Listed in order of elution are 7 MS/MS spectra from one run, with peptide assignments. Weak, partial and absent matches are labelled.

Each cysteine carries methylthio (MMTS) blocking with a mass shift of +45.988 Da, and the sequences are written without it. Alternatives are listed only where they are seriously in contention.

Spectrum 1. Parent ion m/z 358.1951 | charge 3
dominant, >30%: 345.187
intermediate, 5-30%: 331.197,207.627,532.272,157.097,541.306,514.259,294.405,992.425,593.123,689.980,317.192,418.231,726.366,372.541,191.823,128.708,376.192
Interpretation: RSTPVNSPSK
Assignment confidence: 0.90
Competing matches: none
Matched peaks: 331.197 is y(3)+; 418.231 is y(4)+; 532.272 is y(5)+; 345.187 is b(3)+; 541.306 is b(5)+; 157.097 is y(3)-H2O++; 514.259 is y(5)-H2O+; 317.192 is a(3)+

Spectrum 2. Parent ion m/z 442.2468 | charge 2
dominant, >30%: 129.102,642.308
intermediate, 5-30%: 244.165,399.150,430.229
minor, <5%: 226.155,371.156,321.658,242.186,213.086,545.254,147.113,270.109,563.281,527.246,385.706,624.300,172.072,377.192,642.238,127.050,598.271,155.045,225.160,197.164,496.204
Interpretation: IKPDGEPK
Assignment confidence: 0.98
Competing matches: none
Matched peaks: 147.113 is y(1)+; 244.165 is y(2)+; 430.229 is y(4)+; 545.254 is y(5)+; 642.308 is y(6)+; 321.658 is y(6)++; 385.706 is y(7)++; 242.186 is b(2)+; 129.102 is y(1)-H2O+; 226.155 is y(2)-H2O+; 527.246 is y(5)-H2O+; 624.300 is y(6)-H2O+; 377.192 is y(7)-NH3++; 225.160 is b(2)-NH3+; 213.086 is PD internal; 270.109 is PDG internal; 399.150 is PDGE internal; 496.204 is PDGEP internal

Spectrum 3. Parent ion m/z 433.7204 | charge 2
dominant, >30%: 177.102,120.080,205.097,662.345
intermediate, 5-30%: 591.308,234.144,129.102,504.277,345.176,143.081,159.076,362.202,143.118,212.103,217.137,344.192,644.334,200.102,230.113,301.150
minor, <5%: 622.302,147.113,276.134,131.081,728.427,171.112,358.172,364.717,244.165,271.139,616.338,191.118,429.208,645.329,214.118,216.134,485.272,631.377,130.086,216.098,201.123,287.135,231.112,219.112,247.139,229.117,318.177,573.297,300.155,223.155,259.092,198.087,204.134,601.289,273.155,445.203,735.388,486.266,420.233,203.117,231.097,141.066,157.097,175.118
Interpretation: GFASAAQSK
Assignment confidence: 0.90
Competing matches: none
Matched peaks: 147.113 is y(1)+; 234.144 is y(2)+; 362.202 is y(3)+; 504.277 is y(5)+; 591.308 is y(6)+; 662.345 is y(7)+; 205.097 is b(2)+; 276.134 is b(3)+; 129.102 is y(1)-H2O+; 130.086 is y(1)-NH3+; 216.134 is y(2)-H2O+; 344.192 is y(3)-H2O+; 345.176 is y(3)-NH3+; 486.266 is y(5)-H2O+; 573.297 is y(6)-H2O+; 644.334 is y(7)-H2O+; 177.102 is a(2)+; 131.081 is AS-CO internal; 141.066 is AS-H2O internal; 143.081 is AA internal; 159.076 is AS internal; 191.118 is FA-CO internal; 198.087 is QS-H2O internal; 200.102 is AQ internal; 212.103 is ASA-H2O internal; 216.098 is QS internal; 219.112 is FA internal; 230.113 is ASA internal; 271.139 is AAQ internal; 287.135 is AQS internal; 301.150 is ASAA internal; 358.172 is SAAQ internal; 120.080 is immonium F

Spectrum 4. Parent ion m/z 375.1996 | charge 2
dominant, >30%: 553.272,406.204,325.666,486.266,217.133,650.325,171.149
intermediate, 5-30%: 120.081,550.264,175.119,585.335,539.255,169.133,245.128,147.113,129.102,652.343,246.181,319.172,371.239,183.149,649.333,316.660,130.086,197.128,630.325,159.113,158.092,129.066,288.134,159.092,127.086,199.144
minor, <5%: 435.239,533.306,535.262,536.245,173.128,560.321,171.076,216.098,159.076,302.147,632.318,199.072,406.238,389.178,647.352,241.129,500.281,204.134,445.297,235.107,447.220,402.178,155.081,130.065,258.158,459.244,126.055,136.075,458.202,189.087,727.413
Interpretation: VPFSGSR
Assignment confidence: 0.90
Competing matches: none
Matched peaks: 175.119 is y(1)+; 319.172 is y(3)+; 406.204 is y(4)+; 553.272 is y(5)+; 650.325 is y(6)+; 325.666 is y(6)++; 197.128 is b(2)+; 158.092 is y(1)-NH3+; 302.147 is y(3)-NH3+; 389.178 is y(4)-NH3+; 535.262 is y(5)-H2O+; 536.245 is y(5)-NH3+; 632.318 is y(6)-H2O+; 316.660 is y(6)-H2O++; 169.133 is a(2)+; 217.133 is PF-CO internal; 235.107 is FS internal; 245.128 is PF internal; 120.081 is immonium F

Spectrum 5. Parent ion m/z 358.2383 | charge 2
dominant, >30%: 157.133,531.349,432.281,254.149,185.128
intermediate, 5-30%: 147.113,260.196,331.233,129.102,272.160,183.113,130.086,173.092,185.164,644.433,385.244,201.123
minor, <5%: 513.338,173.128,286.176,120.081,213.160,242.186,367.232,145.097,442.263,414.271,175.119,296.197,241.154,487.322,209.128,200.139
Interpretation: ALVTALK
Assignment confidence: 0.99
Competing matches: none
Matched peaks: 147.113 is y(1)+; 260.196 is y(2)+; 331.233 is y(3)+; 432.281 is y(4)+; 531.349 is y(5)+; 644.433 is y(6)+; 185.128 is b(2)+; 385.244 is b(4)+; 129.102 is y(1)-H2O+; 130.086 is y(1)-NH3+; 242.186 is y(2)-H2O+; 414.271 is y(4)-H2O+; 513.338 is y(5)-H2O+; 367.232 is b(4)-H2O+; 157.133 is a(2)+; 145.097 is TA-CO internal; 173.092 is TA internal; 173.128 is VT-CO internal; 183.113 is VT-H2O internal; 185.164 is LV-CO internal; 201.123 is VT internal; 213.160 is LV internal; 254.149 is VTA-H2O internal; 272.160 is VTA internal; 286.176 is TAL internal

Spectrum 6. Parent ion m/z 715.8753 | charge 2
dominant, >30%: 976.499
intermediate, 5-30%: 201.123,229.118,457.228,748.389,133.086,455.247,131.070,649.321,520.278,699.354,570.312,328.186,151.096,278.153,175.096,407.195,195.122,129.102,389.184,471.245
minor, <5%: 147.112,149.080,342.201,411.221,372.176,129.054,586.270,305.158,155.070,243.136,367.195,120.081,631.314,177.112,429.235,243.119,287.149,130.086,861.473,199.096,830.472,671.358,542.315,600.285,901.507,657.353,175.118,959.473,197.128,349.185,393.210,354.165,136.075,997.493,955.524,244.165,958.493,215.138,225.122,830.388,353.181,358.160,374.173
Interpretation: not identified

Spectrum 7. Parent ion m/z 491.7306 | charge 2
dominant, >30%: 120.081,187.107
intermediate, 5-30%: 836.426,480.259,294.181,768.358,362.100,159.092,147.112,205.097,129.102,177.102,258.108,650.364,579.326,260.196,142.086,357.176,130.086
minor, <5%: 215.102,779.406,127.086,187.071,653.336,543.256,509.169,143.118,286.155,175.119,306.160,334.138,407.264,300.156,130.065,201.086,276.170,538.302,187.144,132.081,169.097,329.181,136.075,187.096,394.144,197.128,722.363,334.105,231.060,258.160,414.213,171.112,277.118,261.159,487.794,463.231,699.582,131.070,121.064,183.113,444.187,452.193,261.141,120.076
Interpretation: DVDDMFLK
Assignment confidence: 0.95
Competing matches: none
Matched peaks: 147.112 is y(1)+; 260.196 is y(2)+; 407.264 is y(3)+; 538.302 is y(4)+; 653.336 is y(5)+; 768.358 is y(6)+; 215.102 is b(2)+; 129.102 is y(1)-H2O+; 130.086 is y(1)-NH3+; 261.141 is y(4)-NH3++; 187.107 is a(2)+; 231.060 is DD internal; 261.159 is FL internal; 362.100 is DDM internal; 394.144 is DMF internal; 509.169 is DDMF internal; 120.081 is immonium F
Probably mixed in: FGEAVWFK, 2+, precursor 492.25. Ions: 205.097 is b(2)+; 294.181 is y(2)+; 334.138 is b(3)+; 480.259 is y(3)+; 579.326 is y(4)+; 650.364 is y(5)+; 779.406 is y(6)+; 836.426 is y(7)+

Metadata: The sample under study is from Marchantia polymorpha. The proteins were cleaved with trypsin. Fragmentation by HCD; spectra measured on Orbitrap Exploris 480.